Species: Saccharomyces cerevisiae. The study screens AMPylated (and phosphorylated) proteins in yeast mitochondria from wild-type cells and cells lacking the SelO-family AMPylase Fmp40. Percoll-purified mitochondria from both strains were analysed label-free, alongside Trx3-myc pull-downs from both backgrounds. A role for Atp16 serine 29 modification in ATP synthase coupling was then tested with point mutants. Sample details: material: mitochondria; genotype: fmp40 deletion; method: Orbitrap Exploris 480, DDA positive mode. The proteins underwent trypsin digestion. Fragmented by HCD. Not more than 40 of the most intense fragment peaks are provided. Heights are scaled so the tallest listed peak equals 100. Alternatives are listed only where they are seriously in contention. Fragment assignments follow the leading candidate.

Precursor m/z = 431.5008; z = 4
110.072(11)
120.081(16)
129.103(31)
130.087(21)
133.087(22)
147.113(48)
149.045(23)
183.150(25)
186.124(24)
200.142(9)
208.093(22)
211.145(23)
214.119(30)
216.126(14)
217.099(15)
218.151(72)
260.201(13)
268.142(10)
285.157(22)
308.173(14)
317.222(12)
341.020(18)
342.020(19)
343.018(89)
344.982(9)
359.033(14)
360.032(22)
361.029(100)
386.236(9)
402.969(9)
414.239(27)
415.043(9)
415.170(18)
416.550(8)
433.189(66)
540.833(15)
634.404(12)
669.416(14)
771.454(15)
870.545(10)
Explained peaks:
H immonium	110.07
F immonium	120.08
y1-H2O	129.10
y1-NH3	130.09
y1	147.11
b3-H2O++	208.09
b3++	217.10
y2	260.20
b2-H2O	268.14
int VHA	308.17
y7++	386.24
b3-H2O	415.17
b3	433.19
y10++	540.83
y6	634.40
y7	771.45
y8	870.55
Shortlist:
1) ERM(ox)PLPLVHAFGVLK, probable
Error: +5.2 ppm
Intensity explained: 36%
Bonds covered: 7 of 14
Protein match: Fumarate hydratase, mitochondrial (FUM1, P08417)
Measured neutral mass: 1721.974 Da
Stretches of unproven order: E1-M3, P4-L5, P6-L7, A10-V13